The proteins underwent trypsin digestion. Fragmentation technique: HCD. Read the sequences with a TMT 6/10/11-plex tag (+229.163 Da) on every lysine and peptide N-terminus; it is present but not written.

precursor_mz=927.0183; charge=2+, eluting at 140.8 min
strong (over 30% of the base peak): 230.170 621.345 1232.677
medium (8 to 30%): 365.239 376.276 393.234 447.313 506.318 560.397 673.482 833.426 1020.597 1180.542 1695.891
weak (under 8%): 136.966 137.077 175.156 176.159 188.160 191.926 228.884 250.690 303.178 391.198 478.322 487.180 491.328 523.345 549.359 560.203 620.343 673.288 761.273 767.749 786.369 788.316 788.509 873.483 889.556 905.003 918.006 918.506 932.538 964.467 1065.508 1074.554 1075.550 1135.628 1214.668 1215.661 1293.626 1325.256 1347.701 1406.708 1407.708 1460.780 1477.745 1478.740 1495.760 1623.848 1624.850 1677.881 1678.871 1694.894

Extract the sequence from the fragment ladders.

The neutral mass is 1852.022 Da for the 2+ precursor at m/z 927.0183.

y ions in order from the C-terminus, measured from water plus a proton (19.018):
y1 376.276: +357.258 = K(+229.16)
y2 447.313: +71.037 = A
y3 560.397: +113.084 = L/I
y4 673.482: +113.085 = L/I
y5 788.509: +115.027 = D
y6 889.556: +101.047 = T
y7 1020.597: +131.041 = M
y8 1135.628: +115.031 = D
y9 1232.677: +97.049 = P
y10 1347.701: +115.024 = D
y11 1460.780: +113.079 = L/I
The last y ion falls 392.25 short of MH+, which corresponds to Y with the terminal +229.16

Stepping through the b ions from the N-terminus, beginning from a proton (1.007):
b1 393.234: +392.227 = Y with the terminal +229.16
b2 506.318: +113.084 = L/I
b3 621.345: +115.027 = D
b5 833.426: +212.081 = a gap that could be D + P
b6 964.467: +131.041 = M
b7 1065.508: +101.041 = T
b8 1180.542: +115.034 = D
b9 1293.626: +113.084 = L/I
b10 1406.708: +113.082 = L/I
b11 1477.745: +71.037 = A
How far from the last b ion to MH+ minus water? 357.27 = K(+229.16)

YLDPDMTDILAK matches; calculated mass 1852.006 Da. The mass differences alone cannot distinguish L from I.

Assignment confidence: highly likely
Peak assignments: 230.17 [intact tag] | 365.24 [a1] | 376.28 [y1] | 393.23 [b1] | 447.31 [y2] | 478.32 [a2] | 506.32 [b2] | 560.20 [PDMTD internal] | 560.40 [y3] | 621.35 [b3] | 673.29 [PDMTDI internal] | 673.48 [y4] | 788.51 [y5] | 833.43 [b5] | 889.56 [y6] | 918.01 [precursor-18^2+] | 918.51 [precursor-17^2+] | 964.47 [b6] | 1020.60 [y7] | 1065.51 [b7] | 1135.63 [y8] | 1180.54 [b8] | 1214.67 [y9-18] | 1215.66 [y9-17] | 1232.68 [y9] | 1293.63 [b9] | 1347.70 [y10] | 1406.71 [b10] | 1407.71 [b10 M+1] | 1460.78 [y11] | 1477.75 [b11] | 1478.74 [b11 M+1]